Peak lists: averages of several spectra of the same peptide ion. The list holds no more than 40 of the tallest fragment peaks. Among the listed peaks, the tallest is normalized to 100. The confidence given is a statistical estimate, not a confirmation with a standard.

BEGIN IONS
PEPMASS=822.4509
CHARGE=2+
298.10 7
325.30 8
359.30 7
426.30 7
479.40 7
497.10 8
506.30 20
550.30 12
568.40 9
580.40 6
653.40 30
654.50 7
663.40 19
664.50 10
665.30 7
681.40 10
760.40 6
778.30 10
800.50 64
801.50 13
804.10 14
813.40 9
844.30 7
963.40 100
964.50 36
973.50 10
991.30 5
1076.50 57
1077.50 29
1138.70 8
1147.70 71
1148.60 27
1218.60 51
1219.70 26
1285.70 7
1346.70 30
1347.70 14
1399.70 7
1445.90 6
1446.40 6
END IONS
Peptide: TPVQAALYFFFLAR - almost certain
Formula: C82H118N18O18; Matched intensity: 92%; From protein: Nucleoporin nup186 (nup186, P78847); Position in protein: 114-127; Protein's organism: Schizosaccharomyces pombe; Order not fixed by the main ion series: T1-P2, L12-R14
Peak annotations: 298.10 [b3+], 359.30 [y3+], 426.30 [b4+], 479.40 [b5-H2O+], 497.10 [b5+], 506.30 [y4+], 550.30 [b6-H2O+], 568.40 [b6+], 653.40 [y5+], 654.50 [y5+ iso1], 663.40 [b7-H2O+], 664.50 [b7-H2O+ iso1], 681.40 [b7+], 800.50 [y6+], 801.50 [y6+ iso1], 813.40 [prec-H2O++], 844.30 [b8+], 963.40 [y7+], 964.50 [y7+ iso1], 973.50 [b9-H2O+], 991.30 [b9+], 1076.50 [y8+], 1077.50 [y8+ iso1], 1138.70 [b10+], 1147.70 [y9+], 1148.60 [y9+ iso1], 1218.60 [y10+], 1219.70 [y10+ iso1], 1285.70 [b11+], 1346.70 [y11+], 1347.70 [y11+ iso1], 1445.90 [y12+]

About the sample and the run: Organism(s): Schizosaccharomyces pombe. Note that fragmentation was by CID. Fragments were measured at unit resolution, so match them within 0.5 m/z.